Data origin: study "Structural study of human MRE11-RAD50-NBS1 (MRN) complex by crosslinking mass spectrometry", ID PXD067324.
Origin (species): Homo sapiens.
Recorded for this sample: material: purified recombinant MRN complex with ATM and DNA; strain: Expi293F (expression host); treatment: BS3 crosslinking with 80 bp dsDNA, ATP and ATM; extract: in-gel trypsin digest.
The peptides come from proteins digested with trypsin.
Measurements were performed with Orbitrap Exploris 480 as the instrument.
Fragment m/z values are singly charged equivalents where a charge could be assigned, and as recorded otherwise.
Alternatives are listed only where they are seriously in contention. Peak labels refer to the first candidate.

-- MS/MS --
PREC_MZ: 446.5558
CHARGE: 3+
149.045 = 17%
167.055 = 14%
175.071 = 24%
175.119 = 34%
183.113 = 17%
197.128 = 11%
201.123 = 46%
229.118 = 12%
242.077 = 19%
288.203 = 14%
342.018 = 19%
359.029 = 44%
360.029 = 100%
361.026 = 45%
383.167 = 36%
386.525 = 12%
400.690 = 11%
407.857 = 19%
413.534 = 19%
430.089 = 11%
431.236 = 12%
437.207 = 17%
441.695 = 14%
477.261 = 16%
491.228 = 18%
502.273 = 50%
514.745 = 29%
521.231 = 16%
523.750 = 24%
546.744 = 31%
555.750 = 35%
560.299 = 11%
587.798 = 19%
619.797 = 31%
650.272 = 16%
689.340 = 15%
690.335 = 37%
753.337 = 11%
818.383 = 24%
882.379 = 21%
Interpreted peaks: 175.12: y1, 477.26: y3, 753.34: y5, 882.38: y6, 441.70: y6^2, 491.23: y7^2, 555.75: y8^2, 619.80: y9^2, 413.53: y9^3, 560.30: y4-CH4SO, 689.34: y5-CH4SO, 818.38: y6-CH4SO, 523.75: y8-CH4SO^2, 546.74: y8-H2O^2, 587.80: y9-CH4SO^2
Candidate: VKEVEEM[+15.9949]C[+71.0371]KR
Est. probability: 0.75
Competing matches: none in contention